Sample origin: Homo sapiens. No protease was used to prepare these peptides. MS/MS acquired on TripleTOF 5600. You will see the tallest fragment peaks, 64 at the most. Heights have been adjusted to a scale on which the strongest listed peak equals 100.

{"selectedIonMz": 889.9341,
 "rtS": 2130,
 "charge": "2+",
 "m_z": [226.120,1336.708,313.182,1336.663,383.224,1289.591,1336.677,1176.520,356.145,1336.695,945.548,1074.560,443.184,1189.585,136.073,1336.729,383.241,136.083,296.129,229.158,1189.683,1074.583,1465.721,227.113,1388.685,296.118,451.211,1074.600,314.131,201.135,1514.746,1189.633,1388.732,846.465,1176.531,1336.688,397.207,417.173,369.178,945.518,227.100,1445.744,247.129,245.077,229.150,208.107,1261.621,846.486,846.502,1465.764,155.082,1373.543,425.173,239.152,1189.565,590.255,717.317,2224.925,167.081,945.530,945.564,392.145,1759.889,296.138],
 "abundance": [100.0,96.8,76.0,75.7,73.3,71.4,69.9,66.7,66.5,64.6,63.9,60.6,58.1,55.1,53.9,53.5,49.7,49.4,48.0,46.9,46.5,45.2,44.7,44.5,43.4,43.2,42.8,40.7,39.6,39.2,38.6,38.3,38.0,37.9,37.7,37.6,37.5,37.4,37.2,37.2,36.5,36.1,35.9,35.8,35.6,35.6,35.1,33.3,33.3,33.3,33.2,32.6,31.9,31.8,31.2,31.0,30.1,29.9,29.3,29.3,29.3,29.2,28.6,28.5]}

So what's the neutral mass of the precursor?
Using (m/z − 1.00728) × 2, the mass is 1777.854 Da.

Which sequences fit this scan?
SPEEFDEVSRIVGSVE, probability 0.99

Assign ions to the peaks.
[(247.129, "y2"), (846.465, "y8"), (945.530, "y9"), (1074.583, "y10"), (1189.585, "y11"), (1336.677, "y12"), (1465.721, "y13"), (314.131, "b3"), (443.184, "b4"), (590.255, "b5"), (1176.520, "b10"), (1289.591, "b11"), (1388.685, "b12"), (1445.744, "b13"), (167.081, "b2-H2O"), (296.129, "b3-H2O"), (425.173, "b4-H2O"), (1514.746, "b14-H2O"), (1261.621, "a11"), (356.145, "int(PEE)"), (392.145, "int(EFD)")]

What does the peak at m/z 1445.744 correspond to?
At m/z 1445.744: b13, corresponding to the first 13 residues (SPEEFDEVSRIVG), charge 1+.

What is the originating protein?
Signal transducer and activator of transcription 1-alpha/beta (STAT1, P42224), residues 727 to 742.

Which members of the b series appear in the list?
b3, b4, b5, b10, b11, b12 and b13.